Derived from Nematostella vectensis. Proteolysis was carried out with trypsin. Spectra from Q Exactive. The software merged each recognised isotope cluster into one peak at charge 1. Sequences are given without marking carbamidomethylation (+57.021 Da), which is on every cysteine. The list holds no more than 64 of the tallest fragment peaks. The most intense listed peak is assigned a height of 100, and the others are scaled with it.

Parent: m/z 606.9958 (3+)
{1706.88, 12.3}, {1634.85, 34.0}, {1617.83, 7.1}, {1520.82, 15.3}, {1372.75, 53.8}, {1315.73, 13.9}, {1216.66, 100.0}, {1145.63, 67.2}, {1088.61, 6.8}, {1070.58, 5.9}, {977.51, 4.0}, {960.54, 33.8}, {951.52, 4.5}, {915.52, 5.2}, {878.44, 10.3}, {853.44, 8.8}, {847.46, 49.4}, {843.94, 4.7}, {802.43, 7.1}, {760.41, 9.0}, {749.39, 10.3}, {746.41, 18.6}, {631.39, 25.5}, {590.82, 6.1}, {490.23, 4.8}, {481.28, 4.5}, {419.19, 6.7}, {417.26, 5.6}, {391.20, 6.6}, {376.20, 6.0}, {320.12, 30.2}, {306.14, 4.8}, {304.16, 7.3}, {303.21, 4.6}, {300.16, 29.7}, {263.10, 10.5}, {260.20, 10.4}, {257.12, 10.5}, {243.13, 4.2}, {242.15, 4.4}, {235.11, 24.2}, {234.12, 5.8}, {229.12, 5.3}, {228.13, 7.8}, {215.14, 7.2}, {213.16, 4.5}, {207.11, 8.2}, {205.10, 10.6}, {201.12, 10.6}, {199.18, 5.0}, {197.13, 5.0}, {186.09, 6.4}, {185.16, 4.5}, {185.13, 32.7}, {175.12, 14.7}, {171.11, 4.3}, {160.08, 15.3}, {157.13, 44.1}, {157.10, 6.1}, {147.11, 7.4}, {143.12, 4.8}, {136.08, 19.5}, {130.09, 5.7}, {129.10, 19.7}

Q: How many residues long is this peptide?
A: Its length is 17 residues.

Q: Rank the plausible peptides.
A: LADFGVAGQLTDTLNKR
Confidence: 99%

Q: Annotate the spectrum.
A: [(129.10, "int(GV-28)"), (143.12, "int(VA-28)"), (157.10, "int(GV)"), (157.13, "a2"), (171.11, "int(VA)"), (175.12, "y1"), (185.13, "b2"), (186.09, "int(GQ)"), (197.13, "int(LT-18)"), (205.10, "int(FG)"), (215.14, "int(LT)"), (228.13, "int(LN)"), (235.11, "int(DF-28)"), (242.15, "int(QL)"), (257.12, "int(AGQ)"), (263.10, "int(DF)"), (300.16, "b3"), (303.21, "y2"), (304.16, "int(FGV)"), (320.12, "int(DFG)"), (417.26, "y3"), (419.19, "int(DFGV)"), (631.39, "y5"), (746.41, "y6"), (760.41, "y14(2+)"), (847.46, "y7"), (960.54, "y8"), (1088.61, "y9"), (1145.63, "y10"), (1216.66, "y11"), (1315.73, "y12"), (1372.75, "y13"), (1617.83, "y15-17"), (1634.85, "y15")]